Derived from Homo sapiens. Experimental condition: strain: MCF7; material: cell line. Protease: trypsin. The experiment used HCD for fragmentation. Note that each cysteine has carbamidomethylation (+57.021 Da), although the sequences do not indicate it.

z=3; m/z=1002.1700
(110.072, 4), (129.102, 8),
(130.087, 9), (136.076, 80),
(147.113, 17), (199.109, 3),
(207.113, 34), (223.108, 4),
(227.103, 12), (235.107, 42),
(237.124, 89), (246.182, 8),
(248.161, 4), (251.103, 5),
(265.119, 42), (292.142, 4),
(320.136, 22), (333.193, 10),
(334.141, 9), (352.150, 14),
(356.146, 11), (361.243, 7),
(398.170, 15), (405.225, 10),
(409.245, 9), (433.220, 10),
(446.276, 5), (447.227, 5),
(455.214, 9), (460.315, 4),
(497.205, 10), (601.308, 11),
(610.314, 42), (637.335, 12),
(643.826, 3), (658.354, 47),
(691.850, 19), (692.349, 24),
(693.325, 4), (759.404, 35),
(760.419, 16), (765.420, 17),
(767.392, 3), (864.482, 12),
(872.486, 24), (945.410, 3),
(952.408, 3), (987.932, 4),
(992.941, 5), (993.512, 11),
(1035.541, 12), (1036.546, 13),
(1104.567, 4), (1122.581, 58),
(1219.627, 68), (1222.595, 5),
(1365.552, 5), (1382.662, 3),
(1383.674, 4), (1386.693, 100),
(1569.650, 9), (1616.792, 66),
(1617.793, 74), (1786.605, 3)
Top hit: PKVQVEYKGETKSFYPEEVSSMVLTK at M+1 - toss-up; alternatively PKVQ[+0.9840]VEYKGETKSFYPEEVSSMVLTK - long shot
Protein match: Heat shock cognate 71 kDa protein (HSPA8, P11142)
Residues: 101-126
Interpreted peaks, assuming the first: y1-H2O (129.102) | y1-NH3 (130.087) | imm Y (136.076) | y1 (147.113) | y2 (248.161) | int(PEE) (356.146) | y3 (361.243) | int(SFY) (398.170) | int(PEEV) (455.214) | y4 (460.315) | y11-H2O²⁺ (601.308) | y11²⁺ (610.314) | y12²⁺ (691.850) | y12²⁺ M+1 (692.349) | y7 (765.420) | y8 (864.482) | y10-H2O (1104.567) | y10 (1122.581) | y11 (1219.627) | y14 (1616.792) | y14 M+1 (1617.793)